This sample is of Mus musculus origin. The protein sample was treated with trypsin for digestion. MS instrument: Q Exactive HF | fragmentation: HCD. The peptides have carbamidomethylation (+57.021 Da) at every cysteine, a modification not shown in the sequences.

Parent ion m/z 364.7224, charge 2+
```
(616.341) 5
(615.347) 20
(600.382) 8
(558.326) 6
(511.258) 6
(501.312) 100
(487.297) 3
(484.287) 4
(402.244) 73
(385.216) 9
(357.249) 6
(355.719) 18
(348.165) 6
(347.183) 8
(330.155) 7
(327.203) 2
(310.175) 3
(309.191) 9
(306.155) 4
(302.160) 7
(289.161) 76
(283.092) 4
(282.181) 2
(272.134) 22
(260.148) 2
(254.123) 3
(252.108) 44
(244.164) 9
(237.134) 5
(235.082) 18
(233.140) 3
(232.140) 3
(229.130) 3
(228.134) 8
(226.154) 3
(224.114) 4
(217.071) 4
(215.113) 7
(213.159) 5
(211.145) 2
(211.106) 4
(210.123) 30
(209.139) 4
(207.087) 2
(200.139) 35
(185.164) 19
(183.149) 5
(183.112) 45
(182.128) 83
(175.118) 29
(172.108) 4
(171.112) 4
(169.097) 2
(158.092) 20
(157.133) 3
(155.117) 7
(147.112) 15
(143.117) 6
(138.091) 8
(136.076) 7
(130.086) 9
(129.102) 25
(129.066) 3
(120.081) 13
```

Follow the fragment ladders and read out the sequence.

Precursor at m/z 364.7224 and 2+, hence neutral mass 727.430 Da.

y series, read from the C-terminus, starting from water plus a proton (19.018):
y1 175.118: +156.100 = R
y2 232.140: +57.022 = G
y3 289.161: +57.021 = G
y4 402.244: +113.083 = L/I
y5 501.312: +99.068 = V
y6 600.382: +99.070 = V
From the final y ion to the full peptide (MH+): 128.06 = Q

We read the b series from the N-terminus, starting from a proton (1.007):
b2 228.134: +227.127 = a gap consistent with A + R, or L/I + N, or Q + V
b3 327.203: +99.069 = V

The match is QVVIGGR (calculated mass 727.434 Da). These steps cannot tell L from I.

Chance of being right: 0.99
Peak labels: 175.12 -> y1; 232.14 -> y2; 289.16 -> y3; 402.24 -> y4; 501.31 -> y5; 600.38 -> y6; 228.13 -> b2; 327.20 -> b3; 158.09 -> y1-NH3; 215.11 -> y2-NH3; 272.13 -> y3-NH3; 385.22 -> y4-NH3; 484.29 -> y5-NH3; 210.12 -> b2-H2O; 211.11 -> b2-NH3; 309.19 -> b3-H2O; 310.18 -> b3-NH3; 200.14 -> a2; 355.72 -> precursor-H2O++; 143.12 -> internal IG-CO; 171.11 -> internal IG; 185.16 -> internal VI-CO; 213.16 -> internal VI